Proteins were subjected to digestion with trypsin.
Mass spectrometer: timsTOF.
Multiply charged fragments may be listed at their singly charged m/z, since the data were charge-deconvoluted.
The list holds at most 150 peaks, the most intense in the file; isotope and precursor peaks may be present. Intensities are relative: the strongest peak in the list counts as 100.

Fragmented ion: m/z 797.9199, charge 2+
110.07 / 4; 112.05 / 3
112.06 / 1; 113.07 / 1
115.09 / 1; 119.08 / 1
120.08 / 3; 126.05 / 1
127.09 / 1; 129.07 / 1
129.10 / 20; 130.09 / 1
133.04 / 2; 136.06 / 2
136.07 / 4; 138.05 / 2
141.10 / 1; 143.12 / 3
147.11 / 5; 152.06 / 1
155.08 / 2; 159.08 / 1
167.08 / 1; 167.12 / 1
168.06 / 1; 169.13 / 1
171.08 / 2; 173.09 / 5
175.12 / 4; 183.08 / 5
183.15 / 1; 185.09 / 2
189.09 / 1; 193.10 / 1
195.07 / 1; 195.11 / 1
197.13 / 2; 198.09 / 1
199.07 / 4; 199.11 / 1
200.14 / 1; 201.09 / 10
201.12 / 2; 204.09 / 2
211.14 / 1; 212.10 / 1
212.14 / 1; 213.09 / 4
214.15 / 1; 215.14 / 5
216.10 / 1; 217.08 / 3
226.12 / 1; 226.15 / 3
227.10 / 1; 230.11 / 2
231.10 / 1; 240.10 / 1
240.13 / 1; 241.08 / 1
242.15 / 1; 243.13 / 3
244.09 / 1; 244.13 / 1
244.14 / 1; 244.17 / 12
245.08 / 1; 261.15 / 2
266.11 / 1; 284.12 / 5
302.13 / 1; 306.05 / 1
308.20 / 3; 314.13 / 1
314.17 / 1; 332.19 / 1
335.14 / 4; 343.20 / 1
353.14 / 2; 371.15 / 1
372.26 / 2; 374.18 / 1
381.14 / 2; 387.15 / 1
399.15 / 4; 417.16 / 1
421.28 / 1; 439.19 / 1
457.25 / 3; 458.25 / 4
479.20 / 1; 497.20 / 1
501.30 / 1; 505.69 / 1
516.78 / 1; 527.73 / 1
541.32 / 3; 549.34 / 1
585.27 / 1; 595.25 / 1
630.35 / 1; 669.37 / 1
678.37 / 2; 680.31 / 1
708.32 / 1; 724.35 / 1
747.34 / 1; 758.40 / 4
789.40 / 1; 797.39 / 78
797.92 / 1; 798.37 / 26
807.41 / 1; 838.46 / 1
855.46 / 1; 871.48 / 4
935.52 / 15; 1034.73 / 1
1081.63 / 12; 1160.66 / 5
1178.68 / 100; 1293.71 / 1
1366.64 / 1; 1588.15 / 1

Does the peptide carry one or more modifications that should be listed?
Yep: deamidation on N4.

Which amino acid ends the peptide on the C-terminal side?
Lysine (K)

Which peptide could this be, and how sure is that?
EATN[Deamidated]PPIIQEEKPK
Posterior probability: 99%
Lower-ranked matches: n/a

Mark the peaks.
y1-H2O (129.10); y1-NH3 (130.09); y1 (147.11); int(PP-CO) (167.12); a2 (173.09); b2-H2O (183.08); int(PI-CO) (183.15); int(N[Deamidated]P-CO) (185.09); int(TN[Deamidated]-CO) (189.09); int(PP) (195.11); int(TN[Deamidated]-H2O) (199.07); b2 (201.09); int(PI) (211.14); int(N[Deamidated]P) (213.09); int(IQ-CO) (214.15); int(TN[Deamidated]) (217.08); y2-H2O (226.15); int(IQ) (242.15); y2 (244.17); b3-H2O (284.12); b3 (302.13); int(PPI) (308.20); int(TN[Deamidated]P) (314.13); y3 (372.26); int(QEE) (387.15); b4-H2O (399.15); b4 (417.16); int(PPII) (421.28); y4 (501.30); y9^2+ (541.32); int(PPIIQ) (549.34); y5 (630.35); b7 (724.35); y6 (758.40); p-NH3^2+ (789.40); p^2+ (797.92); y7 (871.48); y9 (1081.63); y10-H2O (1160.66); y10 (1178.68); y11 (1293.71)

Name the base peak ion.
Ion y10 is the peak at m/z 1178.68: the last 10 residues (PPIIQEEKPK), charge 1+.

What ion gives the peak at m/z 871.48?
You are looking at y7 at m/z 871.48, which corresponds to the last 7 residues (IQEEKPK), charge 1+.

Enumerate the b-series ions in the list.
b2, b3, b4 and b7.